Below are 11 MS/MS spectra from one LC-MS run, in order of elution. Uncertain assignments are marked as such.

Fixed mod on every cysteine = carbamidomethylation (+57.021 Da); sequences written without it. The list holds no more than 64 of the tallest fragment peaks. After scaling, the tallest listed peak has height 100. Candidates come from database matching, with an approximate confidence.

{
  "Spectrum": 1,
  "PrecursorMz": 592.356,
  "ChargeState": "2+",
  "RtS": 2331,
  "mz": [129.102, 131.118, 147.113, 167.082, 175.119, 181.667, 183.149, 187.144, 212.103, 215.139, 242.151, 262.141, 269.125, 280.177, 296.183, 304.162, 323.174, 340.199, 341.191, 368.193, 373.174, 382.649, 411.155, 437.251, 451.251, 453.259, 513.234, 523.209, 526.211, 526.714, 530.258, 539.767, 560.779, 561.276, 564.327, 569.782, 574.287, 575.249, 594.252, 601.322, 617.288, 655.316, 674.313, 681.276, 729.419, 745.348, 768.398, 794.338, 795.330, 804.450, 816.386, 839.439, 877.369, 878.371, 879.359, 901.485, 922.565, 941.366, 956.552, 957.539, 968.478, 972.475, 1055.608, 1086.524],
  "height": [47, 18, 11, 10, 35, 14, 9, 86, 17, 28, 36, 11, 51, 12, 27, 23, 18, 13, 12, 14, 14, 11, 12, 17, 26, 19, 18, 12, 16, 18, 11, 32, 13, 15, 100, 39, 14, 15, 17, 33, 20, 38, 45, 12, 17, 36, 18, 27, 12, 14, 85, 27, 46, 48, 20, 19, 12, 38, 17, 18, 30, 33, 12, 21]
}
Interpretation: KVNIKPLEDK, 85%
Fragment annotation: 129.102 is y1-H2O, 601.322 is y5, 729.419 is y6, 956.552 is y8, 373.174 is y3-H2O, 1055.608 is y9, 922.565 is b8, 147.113 is y1, 262.141 is y2

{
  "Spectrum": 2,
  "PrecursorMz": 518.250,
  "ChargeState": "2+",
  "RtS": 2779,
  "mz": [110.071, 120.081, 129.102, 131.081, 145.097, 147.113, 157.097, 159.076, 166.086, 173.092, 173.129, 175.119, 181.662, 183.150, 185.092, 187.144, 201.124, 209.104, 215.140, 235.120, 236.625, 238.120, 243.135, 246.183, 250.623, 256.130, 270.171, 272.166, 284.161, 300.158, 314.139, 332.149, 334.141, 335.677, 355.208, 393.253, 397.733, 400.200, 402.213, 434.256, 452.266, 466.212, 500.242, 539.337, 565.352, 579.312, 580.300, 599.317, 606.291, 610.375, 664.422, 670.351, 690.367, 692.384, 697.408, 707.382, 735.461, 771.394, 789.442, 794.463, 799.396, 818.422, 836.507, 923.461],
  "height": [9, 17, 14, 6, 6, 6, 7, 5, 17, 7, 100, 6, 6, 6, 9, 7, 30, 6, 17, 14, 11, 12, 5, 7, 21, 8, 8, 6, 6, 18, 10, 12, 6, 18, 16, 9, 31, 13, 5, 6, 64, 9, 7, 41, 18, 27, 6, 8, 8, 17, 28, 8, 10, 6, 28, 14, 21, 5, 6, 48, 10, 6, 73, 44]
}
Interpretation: HGHPAVAEAF, 90%
Fragment annotation: 250.623 is b5++, 300.158 is b6++, 335.677 is b7++, 120.081 is F immonium, 166.086 is y1, 400.200 is b8++, 332.149 is b3, 314.139 is b3-H2O, 799.396 is b8, 110.071 is H immonium, 670.351 is b7, 599.317 is b6, 500.242 is b5, 771.394 is a8

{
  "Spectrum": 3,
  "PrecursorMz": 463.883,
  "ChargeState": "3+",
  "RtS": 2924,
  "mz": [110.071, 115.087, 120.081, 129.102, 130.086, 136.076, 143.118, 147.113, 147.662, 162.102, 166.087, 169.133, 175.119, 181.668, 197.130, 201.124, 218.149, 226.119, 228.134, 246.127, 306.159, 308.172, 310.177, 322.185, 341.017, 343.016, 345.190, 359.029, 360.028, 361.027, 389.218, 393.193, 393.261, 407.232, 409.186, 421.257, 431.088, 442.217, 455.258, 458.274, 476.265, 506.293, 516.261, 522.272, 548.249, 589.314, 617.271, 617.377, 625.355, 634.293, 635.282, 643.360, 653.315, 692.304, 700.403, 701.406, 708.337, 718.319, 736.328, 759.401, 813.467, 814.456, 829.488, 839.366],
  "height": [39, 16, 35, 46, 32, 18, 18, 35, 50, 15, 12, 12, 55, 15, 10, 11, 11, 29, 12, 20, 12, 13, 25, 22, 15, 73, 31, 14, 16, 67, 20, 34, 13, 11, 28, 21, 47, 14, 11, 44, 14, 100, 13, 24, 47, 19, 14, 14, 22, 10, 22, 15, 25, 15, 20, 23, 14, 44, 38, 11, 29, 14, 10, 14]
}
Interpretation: FREDSTMLSM(ox)R via the M+1 peak, 85%; alternatively FREDSTM(ox)LSMR via the M+1 peak, 10%
Localization is not certain.
Fragment annotation for the first candidate: 175.119 is y1, 548.249 is b4, 458.274 is y4-CH4SO, 718.319 is b6-H2O, 736.328 is b6, 120.081 is F immonium, 345.190 is y3-CH4SO, 409.186 is y3, 653.315 is y5, 522.272 is y4, 635.282 is b5, 589.314 is y5-CH4SO, 617.271 is b5-H2O, 708.337 is a6, 442.217 is parent-CH4SO+++

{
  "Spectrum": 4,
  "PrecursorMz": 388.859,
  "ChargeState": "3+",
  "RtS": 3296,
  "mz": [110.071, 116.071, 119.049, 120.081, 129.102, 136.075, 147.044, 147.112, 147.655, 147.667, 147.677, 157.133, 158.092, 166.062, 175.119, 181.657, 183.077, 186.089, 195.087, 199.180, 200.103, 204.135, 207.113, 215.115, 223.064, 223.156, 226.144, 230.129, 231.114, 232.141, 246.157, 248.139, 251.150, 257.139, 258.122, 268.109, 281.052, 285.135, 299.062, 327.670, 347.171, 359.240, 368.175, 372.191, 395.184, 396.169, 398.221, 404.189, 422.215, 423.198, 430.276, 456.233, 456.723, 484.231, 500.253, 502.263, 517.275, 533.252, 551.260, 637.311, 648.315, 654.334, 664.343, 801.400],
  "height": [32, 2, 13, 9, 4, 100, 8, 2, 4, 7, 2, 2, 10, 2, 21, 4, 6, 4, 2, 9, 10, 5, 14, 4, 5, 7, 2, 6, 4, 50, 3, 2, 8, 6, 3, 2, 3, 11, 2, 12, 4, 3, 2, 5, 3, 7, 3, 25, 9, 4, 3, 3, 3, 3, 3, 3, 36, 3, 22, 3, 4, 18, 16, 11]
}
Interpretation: YAQFHLGDGR via the M+1 peak, 99%
Fragment annotation: 136.075 is Y immonium, 232.141 is y2, 517.275 is y5, 110.071 is H immonium, 404.189 is y4, 175.119 is y1, 654.334 is y6, 207.113 is a2, 327.670 is y6++, 285.135 is internal-FH, 801.400 is y7, 200.103 is internal-AQ, 158.092 is y1-NH3, 120.081 is F immonium, 251.150 is internal-HL, 223.156 is internal-HL-CO, 257.139 is internal-FH-CO, 423.198 is internal-HLGD, 215.115 is y2-NH3, 347.171 is y3, 637.311 is y6-NH3, 398.221 is internal-FHL, 456.723 is y8-NH3++, 484.231 is internal-AQFH

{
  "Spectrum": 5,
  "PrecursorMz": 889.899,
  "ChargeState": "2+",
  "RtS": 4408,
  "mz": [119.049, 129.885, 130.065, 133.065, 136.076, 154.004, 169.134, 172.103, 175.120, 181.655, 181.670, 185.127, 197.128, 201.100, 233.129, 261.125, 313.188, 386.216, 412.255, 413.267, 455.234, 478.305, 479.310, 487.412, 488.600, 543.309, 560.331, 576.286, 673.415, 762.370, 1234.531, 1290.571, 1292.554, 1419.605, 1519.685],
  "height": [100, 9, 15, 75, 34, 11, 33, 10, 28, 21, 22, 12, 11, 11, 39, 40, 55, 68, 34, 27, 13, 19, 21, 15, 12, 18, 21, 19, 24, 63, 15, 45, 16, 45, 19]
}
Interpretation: YPVEGGGNQDWW(kyn)PNR, 85%; alternatively YPVEGGGNQDW(kyn)WPNR, 5%
Localization is not certain.
Fragment annotation for the first candidate: 386.216 is y3, 762.370 is y5, 1419.605 is y12, 1290.571 is y11, 261.125 is b2, 233.129 is a2, 136.076 is Y immonium, 175.120 is y1, 576.286 is y4

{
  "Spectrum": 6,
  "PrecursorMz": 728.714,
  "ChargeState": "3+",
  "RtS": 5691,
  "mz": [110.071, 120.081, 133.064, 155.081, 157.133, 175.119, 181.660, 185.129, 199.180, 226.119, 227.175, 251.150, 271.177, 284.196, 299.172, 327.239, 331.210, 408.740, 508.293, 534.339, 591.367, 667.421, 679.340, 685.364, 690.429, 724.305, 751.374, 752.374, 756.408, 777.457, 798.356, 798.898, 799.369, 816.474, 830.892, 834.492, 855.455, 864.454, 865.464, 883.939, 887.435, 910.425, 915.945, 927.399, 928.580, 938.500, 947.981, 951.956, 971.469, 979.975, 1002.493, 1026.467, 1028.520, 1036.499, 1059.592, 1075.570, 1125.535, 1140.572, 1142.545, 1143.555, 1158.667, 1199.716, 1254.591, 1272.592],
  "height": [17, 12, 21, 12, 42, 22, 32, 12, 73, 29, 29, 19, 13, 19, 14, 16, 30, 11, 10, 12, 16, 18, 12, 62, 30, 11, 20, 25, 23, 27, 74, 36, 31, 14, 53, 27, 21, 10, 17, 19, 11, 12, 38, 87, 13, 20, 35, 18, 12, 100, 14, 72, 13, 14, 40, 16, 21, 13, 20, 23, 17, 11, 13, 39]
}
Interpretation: HILGLGVSGPQVVEGW(diox)YGQR, 85%
Fragment annotation: 927.399 is y7, 798.356 is y6, 1026.467 is y8, 685.364 is b14-NH3++, 1059.592 is b11, 690.429 is b7, 834.492 is b9, 777.457 is b8, 175.119 is y1, 1125.535 is y9, 251.150 is b2, 284.196 is internal-ILG, 110.071 is H immonium, 1158.667 is b12, 591.367 is b6, 816.474 is b9-H2O, 534.339 is b5, 408.740 is b9-H2O++, 724.305 is y5-NH3

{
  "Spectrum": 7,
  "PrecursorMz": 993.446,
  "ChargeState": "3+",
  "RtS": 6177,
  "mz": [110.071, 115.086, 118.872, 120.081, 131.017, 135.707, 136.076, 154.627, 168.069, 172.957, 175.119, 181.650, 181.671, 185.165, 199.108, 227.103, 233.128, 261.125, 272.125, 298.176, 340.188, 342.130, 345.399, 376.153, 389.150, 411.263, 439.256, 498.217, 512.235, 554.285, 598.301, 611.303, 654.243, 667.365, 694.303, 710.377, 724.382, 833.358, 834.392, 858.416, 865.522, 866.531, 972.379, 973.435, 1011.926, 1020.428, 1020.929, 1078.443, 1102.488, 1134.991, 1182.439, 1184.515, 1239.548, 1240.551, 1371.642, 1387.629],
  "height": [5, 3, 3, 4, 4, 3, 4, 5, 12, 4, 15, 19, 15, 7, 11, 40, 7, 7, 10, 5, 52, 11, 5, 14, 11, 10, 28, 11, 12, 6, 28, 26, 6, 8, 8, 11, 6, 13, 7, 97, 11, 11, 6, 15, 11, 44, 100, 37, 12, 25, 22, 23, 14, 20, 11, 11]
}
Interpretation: VGDPELVLDPYDYDFHEDPYPYYR via the M+1 peak, 90%
Fragment annotation: 1020.929 is y15++ isotope, 858.416 is y6, 340.188 is internal-PEL, 1020.428 is y15++, 439.256 is internal-PELV, 598.301 is y4, 611.303 is b6, 1240.551 is y19++, 973.435 is y7, 175.119 is y1, 376.153 is internal-DPY, 1239.548 is y9, 1102.488 is y8, 342.130 is internal-DPE, 710.377 is b7, 498.217 is b5, 1011.926 is y15-NH3++, 272.125 is b3, 667.365 is internal-PELVLD, 654.243 is internal-PYDYD, 110.071 is H immonium, 136.076 is Y immonium, 120.081 is F immonium

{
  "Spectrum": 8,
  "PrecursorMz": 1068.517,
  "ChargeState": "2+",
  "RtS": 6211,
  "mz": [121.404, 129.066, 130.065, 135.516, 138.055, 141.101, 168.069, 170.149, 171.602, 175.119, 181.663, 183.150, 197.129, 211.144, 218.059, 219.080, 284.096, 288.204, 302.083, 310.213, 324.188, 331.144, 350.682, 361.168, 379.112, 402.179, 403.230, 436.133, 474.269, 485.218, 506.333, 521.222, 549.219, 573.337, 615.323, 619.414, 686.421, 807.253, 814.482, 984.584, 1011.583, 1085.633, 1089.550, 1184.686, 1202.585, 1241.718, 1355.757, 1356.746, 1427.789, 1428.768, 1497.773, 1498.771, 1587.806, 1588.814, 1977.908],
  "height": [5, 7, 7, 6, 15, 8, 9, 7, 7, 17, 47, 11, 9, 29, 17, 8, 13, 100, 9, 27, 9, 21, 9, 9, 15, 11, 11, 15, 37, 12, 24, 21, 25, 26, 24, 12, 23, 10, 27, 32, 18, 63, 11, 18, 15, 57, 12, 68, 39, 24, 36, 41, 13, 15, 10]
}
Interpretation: AM(ox)CGLCAN(deam)GVTGLQLVADLR, 98%
Fragment annotation: 288.204 is y2, 1356.746 is y13, 1085.633 is y10, 1241.718 is y12, 1427.789 is y14, 474.269 is y4, 984.584 is y9, 814.482 is y7, 573.337 is y5, 549.219 is b5, 686.421 is y6, 521.222 is a5, 331.144 is internal-CGL, 175.119 is y1, 218.059 is internal-CG, 436.133 is b4, 1588.814 is y15 isotope, 379.112 is b3, 1587.806 is y15, 485.218 is b5-CH4SO, 403.230 is y3, 402.179 is internal-GLCA, 219.080 is b2

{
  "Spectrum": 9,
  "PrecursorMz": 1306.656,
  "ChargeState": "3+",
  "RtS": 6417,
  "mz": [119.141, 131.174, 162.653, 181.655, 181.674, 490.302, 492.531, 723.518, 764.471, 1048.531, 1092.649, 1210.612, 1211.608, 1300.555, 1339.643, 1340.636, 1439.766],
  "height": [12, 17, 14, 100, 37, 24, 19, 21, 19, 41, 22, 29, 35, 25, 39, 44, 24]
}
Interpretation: AIEQGLGGLECLSGIPGSAGATPVQNVGAYGAEVSDTITR via the M+2 peak, 60%
Fragment annotation: 1340.636 is y13 isotope, 1048.531 is y10, 1339.643 is y13, 1211.608 is y11, 490.302 is y4

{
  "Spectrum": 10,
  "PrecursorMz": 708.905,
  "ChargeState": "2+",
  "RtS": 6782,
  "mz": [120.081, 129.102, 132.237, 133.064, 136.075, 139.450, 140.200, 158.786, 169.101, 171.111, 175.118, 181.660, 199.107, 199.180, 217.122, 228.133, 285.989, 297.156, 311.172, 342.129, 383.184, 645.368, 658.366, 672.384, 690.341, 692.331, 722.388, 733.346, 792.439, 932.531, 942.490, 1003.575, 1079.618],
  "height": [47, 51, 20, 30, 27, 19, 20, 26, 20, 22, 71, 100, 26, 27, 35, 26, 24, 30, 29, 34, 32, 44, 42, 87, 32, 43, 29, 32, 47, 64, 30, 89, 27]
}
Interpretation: GVASVAFLPW(kyn)PLR, 35%
Fragment annotation: 1003.575 is y8, 672.384 is y5, 175.118 is y1, 932.531 is y7, 129.102 is a2, 120.081 is F immonium, 297.156 is b4-H2O, 228.133 is b3

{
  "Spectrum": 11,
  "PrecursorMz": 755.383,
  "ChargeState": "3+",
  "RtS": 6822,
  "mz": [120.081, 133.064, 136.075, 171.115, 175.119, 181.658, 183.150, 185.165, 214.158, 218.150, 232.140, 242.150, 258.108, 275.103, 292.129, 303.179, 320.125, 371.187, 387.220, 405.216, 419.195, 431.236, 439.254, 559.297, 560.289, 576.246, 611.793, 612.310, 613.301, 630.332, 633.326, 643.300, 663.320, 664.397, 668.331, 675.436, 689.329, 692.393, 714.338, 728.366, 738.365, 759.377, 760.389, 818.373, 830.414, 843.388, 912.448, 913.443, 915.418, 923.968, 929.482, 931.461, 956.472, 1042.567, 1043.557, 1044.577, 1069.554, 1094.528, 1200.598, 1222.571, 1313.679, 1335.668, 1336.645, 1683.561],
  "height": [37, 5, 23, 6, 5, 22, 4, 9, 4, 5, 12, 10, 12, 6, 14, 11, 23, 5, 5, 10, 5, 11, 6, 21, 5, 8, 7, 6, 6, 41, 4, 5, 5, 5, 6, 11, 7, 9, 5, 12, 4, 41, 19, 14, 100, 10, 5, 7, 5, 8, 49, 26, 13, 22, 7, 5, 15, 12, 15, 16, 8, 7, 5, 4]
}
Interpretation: AADW(kyn)QLEIYQLVAEAQQAGR, 85%
Fragment annotation: 830.414 is y8, 929.482 is y9, 630.332 is y6, 759.377 is y7, 931.461 is b8, 136.075 is Y immonium, 1042.567 is y10, 559.297 is y5, 1222.571 is b10, 292.129 is internal-YQ, 818.373 is b7, 232.140 is y2, 258.108 is b3, 1094.528 is b9, 431.236 is y4, 303.179 is y3, 405.216 is internal-IYQ, 242.150 is internal-QL, 576.246 is b5, 1335.668 is b11, 913.443 is b8-H2O, 689.329 is b6, 613.301 is y6-NH3, 171.115 is internal-VA, 912.448 is y9-NH3, 175.119 is y1, 371.187 is y7-H2O++

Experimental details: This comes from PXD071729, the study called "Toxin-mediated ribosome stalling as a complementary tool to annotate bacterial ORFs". Sample origin: Mycobacterium tuberculosis H37Rv. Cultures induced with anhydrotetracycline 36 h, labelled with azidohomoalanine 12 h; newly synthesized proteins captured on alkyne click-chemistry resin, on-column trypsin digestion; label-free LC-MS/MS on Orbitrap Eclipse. Digestion protease: trypsin. The instrument in this experiment was Orbitrap Eclipse.